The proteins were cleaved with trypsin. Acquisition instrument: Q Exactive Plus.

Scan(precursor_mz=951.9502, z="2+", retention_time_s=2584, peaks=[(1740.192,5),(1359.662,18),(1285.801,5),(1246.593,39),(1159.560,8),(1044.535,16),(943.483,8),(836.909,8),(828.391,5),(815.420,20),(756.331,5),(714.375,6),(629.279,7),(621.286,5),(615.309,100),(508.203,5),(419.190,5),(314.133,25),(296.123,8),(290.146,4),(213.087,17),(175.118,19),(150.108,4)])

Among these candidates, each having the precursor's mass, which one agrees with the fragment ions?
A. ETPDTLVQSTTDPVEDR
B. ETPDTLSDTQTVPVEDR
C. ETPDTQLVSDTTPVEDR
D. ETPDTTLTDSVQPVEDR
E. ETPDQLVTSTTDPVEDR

B, i.e. ETPDTLSDTQTVPVEDR. Looking at matched b and y ions, we get 7 for A, 12 for B, 6 for C, 6 for D and 5 for E.

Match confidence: 99%
Peak assignments: y1 175.12 | b2-H2O 213.09 | y2 290.15 | int(TPD-H2O) 296.12 | int(TPD) 314.13 | y3 419.19 | y5 615.31 | int(PDTLSD) 629.28 | y6 714.38 | y7 815.42 | y15-NH3^2+ 828.39 | y15^2+ 836.91 | y8 943.48 | y9 1044.54 | y10 1159.56 | y11 1246.59 | y12 1359.66